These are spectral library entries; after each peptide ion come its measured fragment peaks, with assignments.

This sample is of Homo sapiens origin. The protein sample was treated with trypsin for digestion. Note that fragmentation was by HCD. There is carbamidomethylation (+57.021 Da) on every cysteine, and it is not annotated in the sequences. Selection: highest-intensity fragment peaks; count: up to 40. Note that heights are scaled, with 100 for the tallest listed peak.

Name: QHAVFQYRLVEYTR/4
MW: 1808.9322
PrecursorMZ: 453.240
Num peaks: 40
110.072 13 Imm-H
120.081 100 Imm-F
129.102 41
130.086 11
136.076 40 Imm-Y
143.118 11
147.113 13
158.093 10 y1-NH3
175.119 43 y1
199.180 15
200.140 24
220.119 10 y3++
221.103 10
234.145 25
248.114 11 b2-H2O
249.098 38 b2-NH3
276.167 32 y2
320.134 55 b3-NH3
337.162 32 b3
391.211 27
418.219 14 b4-H2O
419.205 26 b4-NH3
436.228 12 b4
439.229 58 y3
449.749 10
462.254 46
507.751 10
541.796 14
550.304 62 y8++
564.302 11
567.309 12
568.276 27 y4
575.340 39
576.334 10
605.815 35 y9-NH3++
614.330 32 y9++
614.829 33 y9++ M+1
680.398 28
736.390 26
1656.207 9
Assignment confidence: 99%

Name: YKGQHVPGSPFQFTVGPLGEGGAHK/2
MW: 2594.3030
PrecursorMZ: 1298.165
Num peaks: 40
110.071 10 Imm-H
237.135 6 int(HV)
266.126 6 int(QH)
266.161 6 y2-H2O
284.173 10 y2
305.135 6
323.146 15 int(GQH)
394.221 8 y4-H2O
412.231 7 y4
422.215 16 int(GQHV)
469.251 15 y5
531.291 6
578.303 10
586.310 8 a5
598.292 6 y6
614.306 33 b5
655.314 12 y7
668.353 8
685.378 42 a6
695.360 6 b6-H2O
696.344 8 b6-NH3
713.372 100 b6
776.365 7
865.449 14 y9
922.474 40 y10
954.472 8 b9
1021.538 14 y11
1072.363 5
1122.590 16 y12
1269.640 9 y13
1289.637 5 parent-NH3++
1641.818 12 y16
1728.829 6
1737.808 6
1754.846 7
1864.891 7
1865.900 11 y19-NH3
1882.943 60 y19
1958.775 5
1981.983 6 y20
Assignment confidence: 99%

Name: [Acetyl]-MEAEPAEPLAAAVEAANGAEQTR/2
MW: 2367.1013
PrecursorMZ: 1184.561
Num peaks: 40
169.097 10 int(PA)
175.119 5 y1
199.107 9 int(EP-CO)
227.103 34 int(EP)
249.090 8
259.075 9
270.145 5
277.085 28
298.139 50 int(AEP)
324.155 10
353.219 8 int(PLAA)
374.138 11 b3
395.192 21 int(PAEP)
424.255 5 int(PLAAA)
439.182 5
475.187 5 a4
503.181 18 b4
506.222 9
508.276 5 int(PAEPL)
523.320 5 int(PLAAAV)
524.235 30
574.216 8
579.312 6 int(PAEPLA)
661.325 10 y6
736.310 6
775.366 11 y7
800.316 11 b7
846.400 7 y8
917.441 19 y9
1046.486 23 y10
1128.523 5 y11-NH3
1145.552 22 y11
1216.591 33 y12
1287.631 33 y13
1358.664 23 y14
1471.723 7
1568.801 100 y16
1697.856 14 y17
1698.814 9
1865.936 30 y19
Assignment confidence: 99%

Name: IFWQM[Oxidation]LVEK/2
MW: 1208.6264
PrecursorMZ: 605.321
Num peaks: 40
120.081 16 Imm-F
147.113 7 y1
159.092 18 Imm-W
214.119 3
233.165 69 a2
242.150 1
258.145 4 y2-H2O
261.160 39 b2
276.156 14 y2
315.145 5 int(WQ)
327.203 8
334.155 4 int(FW)
375.223 7 y3
440.287 4
447.241 5 b3
458.217 6
466.731 13 y7-NH3++
475.245 58 y7++
488.309 4 y4
548.780 31 y8++
551.327 3
571.343 2 y5-CH4SO
573.321 4 parent-CH4SO++
596.809 2 parent-NH3++
635.343 13 y5
699.403 3 y6-CH4SO
722.323 4
745.389 2 y6-H2O
746.380 6 y6-NH3
763.403 31 y6
786.815 3
787.321 3
803.374 3
821.404 2
835.411 3 b6
885.486 15 y7-CH4SO
934.486 5 b7
949.482 100 y7
1032.557 2 y8-CH4SO
1096.553 17 y8
Assignment confidence: 99%

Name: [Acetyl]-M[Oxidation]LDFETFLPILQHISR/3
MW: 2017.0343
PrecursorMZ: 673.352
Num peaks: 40
175.119 4 y1
183.149 18 int(LP-CO)
193.134 18
211.144 19 int(LP)
213.087 5
221.129 10 int(TF-CO)
235.108 9 int(DF-CO)
239.139 5 b2-CH4SO
249.124 10 int(TF)
257.132 10
262.151 5 y2
263.103 7 int(DF)
275.143 12 a2
277.119 5 int(FE)
285.127 10 b2-H2O
324.229 5 int(LPI)
354.166 6 b3-CH4SO
360.156 8 int(FET-H2O)
375.235 5 y3
378.166 7 int(FET)
392.146 5 int(DFE)
400.154 6 b3-H2O
418.165 26 b3
475.183 8
482.291 14 y8++
493.193 4 int(DFET)
512.294 14 y4
537.239 4 a4
565.234 6 b4
589.346 6 int(PILQH)
640.353 19 y5
694.276 6 b5
753.438 29 y6
777.313 9 b6-H2O
795.325 4 b6
866.522 12 y7
946.550 7 y8-NH3
963.575 100 y8
1076.658 11 y9
1223.725 4 y10
Assignment confidence: 99%